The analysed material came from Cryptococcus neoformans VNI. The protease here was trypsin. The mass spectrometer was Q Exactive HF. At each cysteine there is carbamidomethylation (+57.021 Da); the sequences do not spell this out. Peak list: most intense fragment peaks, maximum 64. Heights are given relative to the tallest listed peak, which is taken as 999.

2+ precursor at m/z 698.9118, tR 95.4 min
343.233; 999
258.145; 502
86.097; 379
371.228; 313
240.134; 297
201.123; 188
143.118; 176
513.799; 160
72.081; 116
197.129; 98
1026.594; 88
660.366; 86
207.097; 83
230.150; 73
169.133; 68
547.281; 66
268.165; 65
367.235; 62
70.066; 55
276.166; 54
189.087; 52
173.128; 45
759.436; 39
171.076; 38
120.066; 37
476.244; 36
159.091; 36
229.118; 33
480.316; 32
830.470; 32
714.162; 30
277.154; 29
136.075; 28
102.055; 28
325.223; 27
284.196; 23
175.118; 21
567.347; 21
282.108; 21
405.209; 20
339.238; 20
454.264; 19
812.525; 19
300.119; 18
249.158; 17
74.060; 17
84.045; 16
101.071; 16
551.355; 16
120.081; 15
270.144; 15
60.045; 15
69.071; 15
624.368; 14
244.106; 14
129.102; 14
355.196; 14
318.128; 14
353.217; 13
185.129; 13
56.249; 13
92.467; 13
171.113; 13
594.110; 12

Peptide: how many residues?
It contains 14 residues.

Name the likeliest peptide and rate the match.
ISGIPVAVIAAETR
Match confidence: near certain
Could also be: none found

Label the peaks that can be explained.
60.045 is imm(S) | 70.066 is imm(P) | 72.081 is imm(V) | 74.060 is imm(T) | 84.045 is imm(E-18) | 86.097 is imm(L/I) | 102.055 is imm(E) | 143.118 is int. GI-28 | 169.133 is int. PV-28 | 171.113 is int. GI | 173.128 is a2 | 175.118 is y1 | 185.129 is int. IA | 197.129 is int. PV | 201.123 is b2 | 230.150 is a3 | 240.134 is b3-18 | 258.145 is b3 | 268.165 is int. GIP | 276.166 is y2 | 284.196 is int. AVI | 343.233 is a4 | 353.217 is b4-18 | 355.196 is int. SGIP | 367.235 is int. GIPV | 371.228 is b4 | 405.209 is y3 | 476.244 is y4 | 480.316 is int. PVAVI | 513.799 is y10^2+ | 547.281 is y5 | 551.355 is int. PVAVIA | 567.347 is b6 | 660.366 is y6 | 759.436 is y7 | 830.470 is y8 | 1026.594 is y10

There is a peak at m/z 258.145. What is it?
The ion b3 accounts for m/z 258.145: the first 3 residues (ISG), charge 1+.

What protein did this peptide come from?
Acetyl-CoA carboxylase/biotin carboxylase (CNAG_05759, J9VTZ1), residues 1887 to 1900.